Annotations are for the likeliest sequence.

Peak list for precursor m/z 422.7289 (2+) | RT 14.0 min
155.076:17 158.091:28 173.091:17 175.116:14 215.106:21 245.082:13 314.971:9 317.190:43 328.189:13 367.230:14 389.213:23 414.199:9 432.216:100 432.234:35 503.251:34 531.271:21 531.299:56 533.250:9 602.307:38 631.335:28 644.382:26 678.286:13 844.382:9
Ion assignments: 158.09 (y1-NH3), 173.09 (a2), 175.12 (y1), 317.19 (y3), 414.20 (y4-H2O), 432.22 (y4), 531.30 (y5), 644.38 (y6)
Assignment: EALVDAAR, probability 99%
PTMs: none; Chemical formula: C35H61N11O13; Bond coverage: 5 of 7; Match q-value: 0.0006; Precursor neutral mass: 843.443 Da; Residues whose order the peaks leave open: E1-A2

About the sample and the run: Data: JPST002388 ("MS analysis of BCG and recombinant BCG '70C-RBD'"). Sample details: organism: Mycobacterium bovis BCG; medium: Sauton medium; extract: SDS-PAGE gel band, in-gel trypsin digest. Proteins were cut into peptides with trypsin. Instrument | TripleTOF 5600.